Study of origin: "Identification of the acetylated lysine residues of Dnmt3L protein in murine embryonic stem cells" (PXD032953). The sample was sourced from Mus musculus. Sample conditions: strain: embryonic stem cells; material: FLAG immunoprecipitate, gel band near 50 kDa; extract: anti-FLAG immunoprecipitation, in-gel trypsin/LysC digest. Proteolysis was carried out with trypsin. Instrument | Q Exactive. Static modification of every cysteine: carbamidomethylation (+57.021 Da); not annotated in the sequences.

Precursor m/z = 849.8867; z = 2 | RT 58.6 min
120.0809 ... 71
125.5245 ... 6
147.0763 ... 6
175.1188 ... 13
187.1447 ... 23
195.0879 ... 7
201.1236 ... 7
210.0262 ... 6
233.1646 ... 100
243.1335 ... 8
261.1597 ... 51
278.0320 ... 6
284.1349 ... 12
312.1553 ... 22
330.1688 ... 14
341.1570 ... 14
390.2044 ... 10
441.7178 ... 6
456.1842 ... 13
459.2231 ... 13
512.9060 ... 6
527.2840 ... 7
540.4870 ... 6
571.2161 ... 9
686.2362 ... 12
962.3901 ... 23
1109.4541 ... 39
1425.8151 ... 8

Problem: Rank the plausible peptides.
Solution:
1. FLESLFLYDDDGHQ (99%)

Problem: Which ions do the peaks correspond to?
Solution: y1 = 147.0763 | y2 = 284.1349 | y3 = 341.1570 | y4 = 456.1842 | y5 = 571.2161 | y6 = 686.2362 | y8 = 962.3901 | y9 = 1109.4541 | b2 = 261.1597 | b3 = 390.2044 | b4-H2O = 459.2231 | a2 = 233.1646 | int GH = 195.0879 | int SL = 201.1236 | int LE = 243.1335 | int LES-H2O = 312.1553 | int LES = 330.1688 | Imm-F = 120.0809

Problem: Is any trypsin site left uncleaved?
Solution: The peptide contains none.

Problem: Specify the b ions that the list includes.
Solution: b2 and b3.

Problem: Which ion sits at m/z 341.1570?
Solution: m/z 341.1570 = y3; the last 3 residues (GHQ), charge 1+.

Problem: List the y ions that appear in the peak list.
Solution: y1, y2, y3, y4, y5, y6, y8 and y9.